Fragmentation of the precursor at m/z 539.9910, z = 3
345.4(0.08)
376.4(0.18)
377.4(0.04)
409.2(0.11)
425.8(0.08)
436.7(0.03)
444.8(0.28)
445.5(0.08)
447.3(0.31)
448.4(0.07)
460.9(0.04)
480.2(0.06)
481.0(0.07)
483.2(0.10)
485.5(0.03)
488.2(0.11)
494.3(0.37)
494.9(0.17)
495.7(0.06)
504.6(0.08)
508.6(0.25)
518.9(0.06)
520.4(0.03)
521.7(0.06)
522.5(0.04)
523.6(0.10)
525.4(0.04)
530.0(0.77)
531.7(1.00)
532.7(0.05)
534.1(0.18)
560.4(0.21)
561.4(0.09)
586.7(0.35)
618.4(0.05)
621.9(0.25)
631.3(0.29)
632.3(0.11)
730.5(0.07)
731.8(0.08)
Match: (+229.16)-HNHAQAVALAK(+229.16)
Conf.: 0.99
Modified residues: a TMT 6/10/11-plex tag on the N-terminus and a TMT 6/10/11-plex tag on K11; Elemental formula: C66[13C]8H122N20[15N]2O18; Theoretical neutral mass: 1616.9517 Da; Precursor mass error: -0.3 ppm; Explained intensity: 53%; Cleavages seen: 8 of 10; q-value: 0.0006; Measured neutral mass: 1616.951 Da; Order not shown by the fragments: H1-H3
Explained peaks: b4^2 345.4; y1 376.4; y1 M+1 377.4; b5^2 409.2; b6^2 444.8; y2 447.3; y2 M+1 448.4; b7^2 494.3; b8^2 530.0; p-H2O^3 534.1; y3 560.4; y3 M+1 561.4; b9^2 586.7; b3 618.4; b10^2 621.9; y5 730.5

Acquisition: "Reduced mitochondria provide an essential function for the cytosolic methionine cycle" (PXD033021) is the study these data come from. Derived from Paratrimastix pyriformis. The protease here was trypsin. Spectra were recorded on Orbitrap Fusion using CID fragmentation. Fragment m/z values are accurate only to about 0.5.